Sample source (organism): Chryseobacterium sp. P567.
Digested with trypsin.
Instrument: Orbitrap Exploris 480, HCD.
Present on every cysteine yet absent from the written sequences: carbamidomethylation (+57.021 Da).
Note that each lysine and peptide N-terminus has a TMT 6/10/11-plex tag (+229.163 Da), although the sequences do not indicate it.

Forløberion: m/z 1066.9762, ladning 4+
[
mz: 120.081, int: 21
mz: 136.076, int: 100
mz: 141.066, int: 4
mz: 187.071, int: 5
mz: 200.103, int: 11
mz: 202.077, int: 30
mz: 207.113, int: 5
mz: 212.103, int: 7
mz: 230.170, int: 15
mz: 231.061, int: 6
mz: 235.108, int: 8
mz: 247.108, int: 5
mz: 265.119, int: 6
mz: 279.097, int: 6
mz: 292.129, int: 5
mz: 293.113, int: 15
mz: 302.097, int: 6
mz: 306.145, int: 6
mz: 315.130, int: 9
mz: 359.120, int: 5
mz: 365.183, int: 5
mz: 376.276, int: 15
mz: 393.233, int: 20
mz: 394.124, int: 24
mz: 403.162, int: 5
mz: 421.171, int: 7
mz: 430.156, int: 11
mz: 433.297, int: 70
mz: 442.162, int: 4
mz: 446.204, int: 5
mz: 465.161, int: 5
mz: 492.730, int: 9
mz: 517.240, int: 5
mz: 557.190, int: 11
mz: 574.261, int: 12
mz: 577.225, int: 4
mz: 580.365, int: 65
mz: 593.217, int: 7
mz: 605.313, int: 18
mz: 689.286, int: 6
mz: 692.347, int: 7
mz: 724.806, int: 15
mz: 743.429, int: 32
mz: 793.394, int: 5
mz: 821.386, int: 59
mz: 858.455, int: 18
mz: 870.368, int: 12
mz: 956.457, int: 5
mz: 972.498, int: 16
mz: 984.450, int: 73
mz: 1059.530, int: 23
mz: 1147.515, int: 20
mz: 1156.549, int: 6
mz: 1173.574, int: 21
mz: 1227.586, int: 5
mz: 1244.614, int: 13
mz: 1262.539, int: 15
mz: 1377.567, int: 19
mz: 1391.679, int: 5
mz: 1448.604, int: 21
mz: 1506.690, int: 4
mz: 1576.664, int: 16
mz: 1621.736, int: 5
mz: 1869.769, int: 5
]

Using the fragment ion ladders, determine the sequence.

Neutral mass 4263.876 Da (precursor m/z 1066.9762, 4+).

y series | from C-terminus | start H2O + H+ (19.018):
y1 376.276: +357.258 = K(+229.16)
y2 433.297: +57.021 = G
y3 580.365: +147.068 = F
y4 743.429: +163.064 = Y
y5 858.455: +115.026 = D
y6 972.498: +114.043 = N
y7 1059.530: +87.032 = S
y8 1173.574: +114.044 = N
y9 1244.614: +71.040 = A
y10 1391.679: +147.065 = F
y12 1621.736: +230.057 = a mass that would fit D + D
MH+ minus the last y ion: 2643.15 = a gap, left open

From a start of one proton (1.007), the b ions read from the N-terminal end:
b1 393.233: +392.226 = Y with the terminal +229.16
b3 605.313: +212.080 = a gap that could be D + P
b4 692.347: +87.034 = S
b5 821.386: +129.039 = E
b6 984.450: +163.064 = Y
b7 1147.515: +163.065 = Y
b8 1262.539: +115.024 = D
b9 1377.567: +115.028 = D
b10 1448.604: +71.037 = A
b11 1576.664: +128.060 = Q

b 1576.664 plus y 1621.736 differs from the neutral mass plus two protons by 1067.49 = a gap, left open

The steps fix Y(212.080 Da)SEYYDDAQ(1067.49 Da)(230.057 Da)FANSNDYFGK, where a mass stands for residues that they leave open.

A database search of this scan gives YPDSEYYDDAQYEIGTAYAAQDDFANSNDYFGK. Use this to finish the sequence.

212.080 Da is PD, whose residues add up to 212.080.
1067.49 Da is YEIGTAYAAQ, whose residues add up to 1067.492.
230.057 Da is DD, whose residues add up to 230.054.
Its calculated mass is 4263.875 Da, and the precursor gives 4263.876.

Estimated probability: 99%
Matched peaks: 120.081 -> imm F | 136.076 -> imm Y | 187.071 -> int DA | 200.103 -> int AQ | 207.113 -> int AY-CO | 230.170 -> intact tag | 231.061 -> int DD | 235.108 -> int AY | 265.119 -> int EY-CO | 279.097 -> int YD | 292.129 -> int QY | 293.113 -> int EY | 302.097 -> int DDA | 306.145 -> int AYA | 315.130 -> int DAQ | 359.120 -> int QDD | 376.276 -> y1 | 393.233 -> b1 | 394.124 -> int YDD | 403.162 -> int QYE-H2O | 421.171 -> int QYE | 430.156 -> int DDAQ | 433.297 -> y2 | 442.162 -> int YYD | 465.161 -> int YDDA | 557.190 -> int YYDD | 580.365 -> y3 | 605.313 -> b3 | 692.347 -> b4 | 743.429 -> y4 | 793.394 -> a5 | 821.386 -> b5 | 858.455 -> y5 | 956.457 -> a6 | 972.498 -> y6 | 984.450 -> b6 | 1059.530 -> y7 | 1147.515 -> b7 | 1156.549 -> y8-NH3 | 1173.574 -> y8 | 1227.586 -> y9-NH3 | 1244.614 -> y9 | 1262.539 -> b8 | 1377.567 -> b9 | 1391.679 -> y10 | 1448.604 -> b10 | 1576.664 -> b11 | 1621.736 -> y12